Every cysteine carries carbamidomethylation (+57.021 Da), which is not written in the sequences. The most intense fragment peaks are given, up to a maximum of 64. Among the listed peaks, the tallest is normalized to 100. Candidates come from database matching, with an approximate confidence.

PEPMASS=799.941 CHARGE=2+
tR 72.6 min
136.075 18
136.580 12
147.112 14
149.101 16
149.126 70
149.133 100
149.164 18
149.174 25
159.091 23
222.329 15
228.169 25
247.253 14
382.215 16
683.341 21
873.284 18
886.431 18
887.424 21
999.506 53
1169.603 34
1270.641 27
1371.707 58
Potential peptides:
1. VKTTGIIETQFSFK	probable, 90%
Theoretical neutral mass: 1597.8716 Da | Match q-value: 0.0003 | Measured neutral mass: 1597.867 Da
Peak assignments: 147.112 y(1), 886.431 y(7), 999.506 y(8), 1169.603 y(10), 1371.707 y(12), 228.169 b(2)

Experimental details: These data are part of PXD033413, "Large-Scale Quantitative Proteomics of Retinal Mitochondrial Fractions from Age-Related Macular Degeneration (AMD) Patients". Organism(s): Homo sapiens. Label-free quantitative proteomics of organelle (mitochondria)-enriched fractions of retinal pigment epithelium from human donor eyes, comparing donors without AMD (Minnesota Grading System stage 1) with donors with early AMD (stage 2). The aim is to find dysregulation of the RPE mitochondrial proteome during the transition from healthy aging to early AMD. Sample details: material: retinal pigment epithelium, organelle-enriched fraction; clinical group: early AMD (Minnesota Grading System stage 2). Proteins were digested with trypsin. Instrument | Orbitrap Fusion Lumos.